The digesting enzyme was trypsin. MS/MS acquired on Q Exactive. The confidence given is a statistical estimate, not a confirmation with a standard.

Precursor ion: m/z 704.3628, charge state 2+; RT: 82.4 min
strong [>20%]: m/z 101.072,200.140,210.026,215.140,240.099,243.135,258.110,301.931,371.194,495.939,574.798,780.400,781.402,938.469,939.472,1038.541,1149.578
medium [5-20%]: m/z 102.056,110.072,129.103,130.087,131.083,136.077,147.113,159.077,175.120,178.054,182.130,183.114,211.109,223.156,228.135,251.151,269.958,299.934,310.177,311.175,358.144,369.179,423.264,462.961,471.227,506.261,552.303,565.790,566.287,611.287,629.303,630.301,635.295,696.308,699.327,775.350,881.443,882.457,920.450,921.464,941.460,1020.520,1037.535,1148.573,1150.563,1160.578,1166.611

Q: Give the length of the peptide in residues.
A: Residue count: 12.

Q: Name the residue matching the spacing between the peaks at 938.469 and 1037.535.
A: With a residue mass of 99.068, valine (V) matches the gap of 99.066.

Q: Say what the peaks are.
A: 147.113 [y1], 310.177 [y2], 423.264 [y3], 552.303 [y4], 780.400 [y6], 881.443 [y7], 938.469 [y8], 1037.535 [y9], 243.135 [b2], 371.194 [b3], 129.103 [y1-H2O], 130.087 [y1-NH3], 920.450 [y8-H2O], 1020.520 [y9-NH3], 1148.573 [y10-NH3], 215.140 [a2], 358.144 [int. PME], 471.227 [int. PMEL], 101.072 [immonium Q], 102.056 [immonium E], 136.077 [immonium Y]

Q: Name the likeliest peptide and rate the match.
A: IEQVGTPMELYK
P(correct): 99%

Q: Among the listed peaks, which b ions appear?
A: b2 and b3.